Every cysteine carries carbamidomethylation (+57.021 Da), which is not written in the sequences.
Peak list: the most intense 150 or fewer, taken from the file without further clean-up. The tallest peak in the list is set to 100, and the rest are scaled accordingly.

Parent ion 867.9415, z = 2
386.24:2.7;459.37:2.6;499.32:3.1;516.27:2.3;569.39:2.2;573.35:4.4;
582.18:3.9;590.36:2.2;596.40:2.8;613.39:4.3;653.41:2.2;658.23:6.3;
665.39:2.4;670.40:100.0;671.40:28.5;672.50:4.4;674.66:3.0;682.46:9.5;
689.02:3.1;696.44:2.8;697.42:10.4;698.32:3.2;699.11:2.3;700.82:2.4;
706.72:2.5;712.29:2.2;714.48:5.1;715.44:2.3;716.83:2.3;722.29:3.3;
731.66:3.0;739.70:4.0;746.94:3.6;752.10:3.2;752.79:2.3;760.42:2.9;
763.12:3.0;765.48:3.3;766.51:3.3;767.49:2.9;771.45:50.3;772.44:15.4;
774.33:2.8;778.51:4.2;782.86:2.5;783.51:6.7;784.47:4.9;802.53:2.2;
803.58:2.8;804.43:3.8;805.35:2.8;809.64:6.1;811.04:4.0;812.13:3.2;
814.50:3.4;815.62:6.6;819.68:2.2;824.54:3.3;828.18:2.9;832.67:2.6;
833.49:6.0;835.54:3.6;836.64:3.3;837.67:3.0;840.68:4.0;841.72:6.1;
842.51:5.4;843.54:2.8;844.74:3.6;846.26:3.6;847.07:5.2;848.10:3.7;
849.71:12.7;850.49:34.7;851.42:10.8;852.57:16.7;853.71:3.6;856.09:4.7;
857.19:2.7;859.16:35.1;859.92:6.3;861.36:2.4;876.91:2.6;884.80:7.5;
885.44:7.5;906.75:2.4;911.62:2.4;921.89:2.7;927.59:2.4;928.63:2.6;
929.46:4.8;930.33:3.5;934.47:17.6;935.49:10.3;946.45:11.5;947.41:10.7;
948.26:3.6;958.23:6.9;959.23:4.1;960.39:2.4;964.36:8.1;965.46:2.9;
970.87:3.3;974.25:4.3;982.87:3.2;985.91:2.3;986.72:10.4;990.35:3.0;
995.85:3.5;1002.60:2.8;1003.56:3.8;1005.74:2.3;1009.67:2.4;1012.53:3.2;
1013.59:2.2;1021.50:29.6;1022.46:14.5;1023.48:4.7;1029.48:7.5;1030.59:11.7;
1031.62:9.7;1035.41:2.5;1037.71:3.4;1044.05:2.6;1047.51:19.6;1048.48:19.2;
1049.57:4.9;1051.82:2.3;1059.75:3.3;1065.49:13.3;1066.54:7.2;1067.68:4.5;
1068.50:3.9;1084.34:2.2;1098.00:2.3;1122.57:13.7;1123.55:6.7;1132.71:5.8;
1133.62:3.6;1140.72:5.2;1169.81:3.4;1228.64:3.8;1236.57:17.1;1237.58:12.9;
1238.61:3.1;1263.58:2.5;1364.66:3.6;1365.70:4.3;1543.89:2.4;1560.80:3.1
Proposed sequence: IGSLQNTSYTPGGGQVR
P(correct): 99%
Theoretical neutral mass: 1733.8697 Da; Precursor mass error: -0.7 ppm; Share of listed intensity explained: 45%; Bond coverage: 10 of 16; Neutral mass: 1733.868 Da
Assigned peaks:
mz,ion
499.32,b(5)
516.27,y(5)
573.35,y(6)
613.39,b(6)
670.40,y(7)
671.40,y(7)+i
696.44,b(7)-18
697.42,b(7)-17
698.32,b(7)-17+i
771.45,y(8)
772.44,y(8)+i
859.16,precursor-18^2
934.47,y(9)
935.49,y(9)+i
946.45,b(9)-18
964.36,b(9)
965.46,b(9)+i
1021.50,y(10)
1022.46,y(10)+i
1047.51,b(10)-18
1065.49,b(10)
1066.54,b(10)+i
1122.57,y(11)
1123.55,y(11)+i
1236.57,y(12)
1237.58,y(12)+i
1364.66,y(13)
1560.80,b(16)

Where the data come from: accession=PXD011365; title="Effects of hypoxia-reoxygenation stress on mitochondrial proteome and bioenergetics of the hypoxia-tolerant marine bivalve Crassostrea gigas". This one is from Magallana gigas. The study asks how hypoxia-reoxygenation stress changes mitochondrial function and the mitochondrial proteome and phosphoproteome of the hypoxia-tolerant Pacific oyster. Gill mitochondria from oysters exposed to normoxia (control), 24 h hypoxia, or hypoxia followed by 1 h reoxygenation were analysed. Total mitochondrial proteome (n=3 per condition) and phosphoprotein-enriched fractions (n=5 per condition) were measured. Experimental condition: material: gill mitochondria; extract: phosphoprotein-enriched mitochondrial proteins. Digestion was done with trypsin. The fragment scans are low resolution (about ±0.5 m/z).